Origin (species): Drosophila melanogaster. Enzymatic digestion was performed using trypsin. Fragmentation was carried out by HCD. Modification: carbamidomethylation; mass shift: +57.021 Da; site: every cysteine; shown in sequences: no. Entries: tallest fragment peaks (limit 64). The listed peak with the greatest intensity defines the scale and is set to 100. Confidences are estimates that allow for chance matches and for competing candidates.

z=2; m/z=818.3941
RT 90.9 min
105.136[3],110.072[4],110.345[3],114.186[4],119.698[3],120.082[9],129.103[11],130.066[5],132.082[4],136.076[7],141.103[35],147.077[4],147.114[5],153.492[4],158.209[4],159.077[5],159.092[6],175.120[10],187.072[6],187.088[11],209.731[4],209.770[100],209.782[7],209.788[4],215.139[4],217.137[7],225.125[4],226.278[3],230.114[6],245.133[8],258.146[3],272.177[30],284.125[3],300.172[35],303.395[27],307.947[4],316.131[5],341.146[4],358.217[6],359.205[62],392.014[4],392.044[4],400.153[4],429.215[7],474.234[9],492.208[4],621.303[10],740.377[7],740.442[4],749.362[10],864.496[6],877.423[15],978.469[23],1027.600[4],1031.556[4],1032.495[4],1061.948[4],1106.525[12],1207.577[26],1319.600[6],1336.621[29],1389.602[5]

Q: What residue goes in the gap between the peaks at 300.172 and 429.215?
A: The residue mass of glutamate (E) is 129.043, which matches the gap of 129.043.

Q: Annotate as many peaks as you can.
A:
120.082 → Imm-F
159.092 → Imm-W
175.120 → y1
230.114 → internal-TQ
272.177 → a2
300.172 → b2
316.131 → internal-WE
359.205 → y3
429.215 → b3
474.234 → y4
621.303 → y5
749.362 → y6
877.423 → y7
978.469 → y8
1106.525 → y9
1207.577 → y10
1319.600 → y11-NH3
1336.621 → y11

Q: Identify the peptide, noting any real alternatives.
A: LWETQTQQFDPSR
Estimated confidence: high

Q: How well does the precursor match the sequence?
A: Using the theoretical m/z of 818.3917, one obtains an error of +2.9 ppm.

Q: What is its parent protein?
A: Iron-sulfur clusters transporter ABCB7, mitochondrial (ABCB7, Q9W0C5), residues 716 to 728 (other genes whose proteins hold it: 2).

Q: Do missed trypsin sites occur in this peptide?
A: Zero missed sites.